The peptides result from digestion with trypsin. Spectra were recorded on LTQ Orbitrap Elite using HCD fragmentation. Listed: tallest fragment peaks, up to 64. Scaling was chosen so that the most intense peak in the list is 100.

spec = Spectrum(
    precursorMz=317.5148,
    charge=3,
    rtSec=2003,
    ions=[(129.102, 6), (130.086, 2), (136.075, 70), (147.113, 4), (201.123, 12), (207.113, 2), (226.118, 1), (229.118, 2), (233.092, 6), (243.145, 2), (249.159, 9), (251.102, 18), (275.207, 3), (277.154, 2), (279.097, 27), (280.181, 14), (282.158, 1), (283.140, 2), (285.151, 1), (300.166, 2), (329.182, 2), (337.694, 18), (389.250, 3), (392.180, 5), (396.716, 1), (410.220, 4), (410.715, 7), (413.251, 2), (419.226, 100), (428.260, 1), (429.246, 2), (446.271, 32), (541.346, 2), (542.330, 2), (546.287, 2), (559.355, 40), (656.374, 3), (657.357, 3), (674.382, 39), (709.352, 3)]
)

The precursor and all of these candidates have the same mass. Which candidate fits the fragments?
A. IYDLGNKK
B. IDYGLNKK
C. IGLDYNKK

A

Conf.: confident
Peak annotations:
419.226: y7++
136.075: imm(Y)
559.355: y5
674.382: y6
446.271: y4
279.097: internal YD
251.102: internal YD-CO
337.694: y6++
280.181: y5++
201.123: internal DL-CO
249.159: a2
410.715: y7-NH3++
129.102: y1-H2O
392.180: b3
147.113: y1
410.220: y7-H2O++
275.207: y2
656.374: y6-H2O
657.357: y6-NH3
389.250: y3
277.154: b2
429.246: y4-NH3
229.118: internal DL
542.330: y5-NH3
413.251: internal LGNK
130.086: y1-NH3
329.182: y6-NH3++
300.166: internal GNK
243.145: internal NK
428.260: y4-H2O